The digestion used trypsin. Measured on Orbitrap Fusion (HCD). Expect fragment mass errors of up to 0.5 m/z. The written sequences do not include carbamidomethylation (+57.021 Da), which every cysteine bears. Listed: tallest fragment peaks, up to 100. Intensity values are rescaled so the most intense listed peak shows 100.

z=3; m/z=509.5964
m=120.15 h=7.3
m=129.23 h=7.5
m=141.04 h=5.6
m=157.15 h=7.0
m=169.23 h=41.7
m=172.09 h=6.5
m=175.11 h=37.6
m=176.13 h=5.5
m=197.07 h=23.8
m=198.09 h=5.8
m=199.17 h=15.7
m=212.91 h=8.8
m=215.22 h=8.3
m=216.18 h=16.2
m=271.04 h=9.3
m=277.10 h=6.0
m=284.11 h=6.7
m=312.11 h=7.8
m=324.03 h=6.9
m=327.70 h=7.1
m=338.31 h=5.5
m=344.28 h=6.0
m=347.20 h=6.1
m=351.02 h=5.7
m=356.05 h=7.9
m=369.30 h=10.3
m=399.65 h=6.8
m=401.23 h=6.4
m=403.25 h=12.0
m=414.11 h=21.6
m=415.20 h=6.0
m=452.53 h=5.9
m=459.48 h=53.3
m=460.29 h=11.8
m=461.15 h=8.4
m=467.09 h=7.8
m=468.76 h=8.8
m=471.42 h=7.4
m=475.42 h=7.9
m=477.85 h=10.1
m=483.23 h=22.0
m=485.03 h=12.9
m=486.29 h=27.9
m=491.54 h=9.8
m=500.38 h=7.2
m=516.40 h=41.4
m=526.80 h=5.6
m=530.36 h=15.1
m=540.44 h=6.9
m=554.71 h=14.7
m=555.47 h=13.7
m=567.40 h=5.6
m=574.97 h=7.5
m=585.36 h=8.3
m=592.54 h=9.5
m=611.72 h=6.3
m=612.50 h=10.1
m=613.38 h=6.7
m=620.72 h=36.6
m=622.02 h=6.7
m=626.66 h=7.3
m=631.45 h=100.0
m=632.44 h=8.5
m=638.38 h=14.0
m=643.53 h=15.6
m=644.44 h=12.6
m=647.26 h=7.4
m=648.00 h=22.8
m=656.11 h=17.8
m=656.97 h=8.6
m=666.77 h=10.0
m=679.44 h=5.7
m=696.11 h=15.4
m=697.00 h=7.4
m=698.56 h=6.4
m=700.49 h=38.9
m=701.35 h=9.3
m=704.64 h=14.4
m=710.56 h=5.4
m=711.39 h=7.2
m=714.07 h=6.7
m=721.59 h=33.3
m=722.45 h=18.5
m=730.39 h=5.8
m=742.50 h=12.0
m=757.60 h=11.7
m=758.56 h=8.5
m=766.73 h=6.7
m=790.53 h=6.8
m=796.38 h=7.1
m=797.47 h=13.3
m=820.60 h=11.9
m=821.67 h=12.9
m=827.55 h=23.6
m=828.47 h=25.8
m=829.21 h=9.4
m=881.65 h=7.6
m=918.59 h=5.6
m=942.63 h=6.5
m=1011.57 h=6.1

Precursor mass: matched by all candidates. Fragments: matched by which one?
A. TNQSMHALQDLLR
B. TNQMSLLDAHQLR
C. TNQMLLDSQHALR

Candidate A, TNQSMHALQDLLR. Matched b and y fragment ions: 14 for A, 10 for B and 12 for C.

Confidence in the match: near certain, 99%
Identified fragments:
y1-H2O 157.15
y1 175.11
b2-NH3 199.17
b2 216.18
b3 344.28
y3 401.23
a4 403.25
y8^2 483.23
y4 516.40
y10^2 592.54
b11^2 620.72
y6 757.60
y7 828.47
b9 1011.57